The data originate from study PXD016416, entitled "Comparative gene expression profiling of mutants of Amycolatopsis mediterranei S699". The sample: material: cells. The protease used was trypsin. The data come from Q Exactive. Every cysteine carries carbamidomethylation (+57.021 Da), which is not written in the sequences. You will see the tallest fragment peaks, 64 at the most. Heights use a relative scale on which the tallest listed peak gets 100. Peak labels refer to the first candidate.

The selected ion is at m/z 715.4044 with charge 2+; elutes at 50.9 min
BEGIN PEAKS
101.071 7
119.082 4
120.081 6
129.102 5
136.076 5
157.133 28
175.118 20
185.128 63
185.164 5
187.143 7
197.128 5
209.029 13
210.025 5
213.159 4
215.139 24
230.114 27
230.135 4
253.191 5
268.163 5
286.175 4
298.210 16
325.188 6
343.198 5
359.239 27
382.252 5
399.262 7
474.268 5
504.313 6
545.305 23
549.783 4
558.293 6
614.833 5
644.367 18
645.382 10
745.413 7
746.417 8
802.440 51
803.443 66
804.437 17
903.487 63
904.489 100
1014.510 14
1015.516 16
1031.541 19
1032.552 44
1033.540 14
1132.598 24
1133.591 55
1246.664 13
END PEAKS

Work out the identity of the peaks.
- y1 +R, 175.12
- y3 +AL, 359.24
- y4 +D, 474.27
- y5 +A, 545.31
- y6 +V, 644.37
- y7 +T, 745.41
- y8 +G, 802.44
- y9 +T, 903.49
- y10 +Q, 1031.54
- y11 +T, 1132.60
- b2 +LA, 185.13
- b3 +L, 298.21
- b4 +T, 399.26
- y10-17, 1014.51
- y11-17(2+), 558.29
- y12-17(2+), 614.83
- a2, 157.13
- int LT-28, 187.14
- int LT-18, 197.13
- int LT, 215.14
- int TQ, 230.11
- int ALT-18, 268.16
- int ALT, 286.18
- int LTQ-18, 325.19
- int LTQ, 343.20
- imm(Q), 101.07
- y10-17 isotope, 1015.52

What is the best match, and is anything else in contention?
  LALTQTGTVADALR, almost certain, 99%

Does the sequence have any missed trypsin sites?
None were missed.